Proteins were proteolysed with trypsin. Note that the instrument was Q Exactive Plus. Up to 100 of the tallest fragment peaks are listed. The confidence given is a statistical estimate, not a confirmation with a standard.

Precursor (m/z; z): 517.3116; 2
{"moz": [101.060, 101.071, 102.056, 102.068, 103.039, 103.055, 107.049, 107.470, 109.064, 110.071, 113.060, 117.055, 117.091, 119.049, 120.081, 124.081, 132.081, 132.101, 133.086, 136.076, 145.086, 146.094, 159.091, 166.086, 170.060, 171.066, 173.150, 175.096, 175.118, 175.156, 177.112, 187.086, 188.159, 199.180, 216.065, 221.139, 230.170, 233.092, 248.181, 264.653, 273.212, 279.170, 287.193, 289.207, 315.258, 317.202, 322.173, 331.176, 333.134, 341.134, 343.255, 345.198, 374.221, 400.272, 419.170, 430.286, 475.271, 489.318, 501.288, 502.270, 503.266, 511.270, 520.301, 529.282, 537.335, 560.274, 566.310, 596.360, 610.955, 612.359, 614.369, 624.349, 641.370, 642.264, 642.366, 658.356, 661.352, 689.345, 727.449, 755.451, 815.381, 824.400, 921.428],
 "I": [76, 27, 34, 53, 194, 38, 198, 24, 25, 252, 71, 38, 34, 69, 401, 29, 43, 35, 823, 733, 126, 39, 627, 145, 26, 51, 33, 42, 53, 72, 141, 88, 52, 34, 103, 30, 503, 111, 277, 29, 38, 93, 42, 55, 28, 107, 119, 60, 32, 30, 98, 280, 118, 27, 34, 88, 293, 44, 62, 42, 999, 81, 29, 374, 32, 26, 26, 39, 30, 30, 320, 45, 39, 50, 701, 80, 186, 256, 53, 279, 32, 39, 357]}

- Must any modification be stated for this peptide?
  Yes. Modification list: a TMT 6/10/11-plex tag on the N-terminus.

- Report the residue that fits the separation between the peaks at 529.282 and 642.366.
  Observed 113.084, residue mass 113.084, matched to leucine or isoleucine (L/I).

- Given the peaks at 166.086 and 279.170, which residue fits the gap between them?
  Peak-to-peak difference 113.084; matches leucine or isoleucine (L/I), residue mass 113.084.

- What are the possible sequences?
  [+229.1629]-DPSIILF 95%

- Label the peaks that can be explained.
  642.366 [b4], 230.170 [cleaved tag], 120.081 [immonium F], 529.282 [b3], 614.369 [a4], 345.198 [b1], 755.451 [b5], 166.086 [y1], 317.202 [a1], 279.170 [y2], 511.270 [b3-18], 501.288 [a3]